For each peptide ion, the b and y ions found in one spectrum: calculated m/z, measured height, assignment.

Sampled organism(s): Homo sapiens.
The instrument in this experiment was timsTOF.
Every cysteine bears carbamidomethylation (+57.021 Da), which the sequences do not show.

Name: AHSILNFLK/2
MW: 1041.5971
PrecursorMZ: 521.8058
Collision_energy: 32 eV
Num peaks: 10
260.197 77 y2+
407.265 87 y3+
409.219 69 b4+
521.308 100 y4+
522.303 54 b5+
634.392 54 y5+
636.346 59 b6+
747.476 8 y6+
783.415 36 b7+
834.508 80 y7+

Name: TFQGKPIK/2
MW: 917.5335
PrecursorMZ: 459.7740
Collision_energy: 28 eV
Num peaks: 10
249.123 74 b2+
357.250 94 y3+
377.182 40 b3+
485.345 58 y4+
542.366 82 y5+
562.298 30 b5+
659.351 58 b6+
670.425 100 y6+
772.435 41 b7+
817.493 20 y7+

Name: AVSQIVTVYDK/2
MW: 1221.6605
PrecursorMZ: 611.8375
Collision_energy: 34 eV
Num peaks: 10
262.140 23 y2+
386.203 70 b4+
425.203 71 y3+
499.287 50 b5+
524.271 100 y4+
625.319 74 y5+
724.388 59 y6+
837.472 39 y7+
965.530 58 y8+
1052.562 14 y9+

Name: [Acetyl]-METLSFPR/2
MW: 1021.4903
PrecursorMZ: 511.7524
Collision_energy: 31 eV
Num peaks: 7
272.172 70 y2+
404.149 48 b3+
419.240 20 y3+
506.272 92 y4+
619.356 46 y5+
720.404 100 y6+
849.446 39 y7+

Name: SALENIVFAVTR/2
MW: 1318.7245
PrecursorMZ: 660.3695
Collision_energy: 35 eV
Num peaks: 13
272.160 14 b3+
276.167 36 y2+
375.235 24 y3+
401.203 28 b4+
446.272 22 y4+
515.246 21 b5+
593.341 59 y5+
628.330 35 b6+
692.409 100 y6+
805.493 30 y7+
919.536 42 y8+
1048.579 30 y9+
1161.663 18 y10+

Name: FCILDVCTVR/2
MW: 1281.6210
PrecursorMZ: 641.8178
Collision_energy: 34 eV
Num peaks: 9
308.106 95 b2+
421.190 61 b3+
535.266 74 y4+
634.334 100 y5+
649.301 35 b5+
749.361 85 y6+
862.445 39 y7+
975.529 67 y8+
1135.560 50 y9+

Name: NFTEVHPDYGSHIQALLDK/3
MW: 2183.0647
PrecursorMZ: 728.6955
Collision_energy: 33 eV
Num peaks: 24
262.140 53 y2+
413.198 34 b7++
488.308 40 y4+
492.209 46 b4+
559.345 41 y5+
591.277 47 b5+
622.835 45 y11++
624.270 11 b11++
687.404 21 y6+
692.799 44 b12++
728.336 22 b6+
728.875 100 y13++
749.341 57 b13++
797.405 50 y14++
800.488 49 y7+
846.939 50 y15++
848.889 63 b15++
911.460 21 y16++
940.416 36 b8+
961.973 43 b17++
961.984 62 y17++
1035.518 41 y18++
1081.600 11 y10+
1247.533 26 b11+

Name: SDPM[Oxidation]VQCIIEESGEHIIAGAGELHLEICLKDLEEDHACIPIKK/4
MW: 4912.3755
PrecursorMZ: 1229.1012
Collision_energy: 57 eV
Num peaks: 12
447.154 72 b4+
485.345 73 y4+
546.223 32 b5+
674.281 47 b6+
834.312 8 b7+
966.555 12 y8+
1106.061 44 y18++
1170.528 48 b22++
1231.133 100 y20++
1339.667 62 y11+
1444.736 56 y25++
1536.797 45 y27++

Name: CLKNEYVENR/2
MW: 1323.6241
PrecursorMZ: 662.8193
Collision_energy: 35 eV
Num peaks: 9
274.122 55 b2+
516.260 67 b4+
517.273 33 y4+
645.302 33 b5+
680.336 89 y5+
809.379 48 y6+
923.422 100 y7+
1051.517 71 y8+
1164.601 8 y9+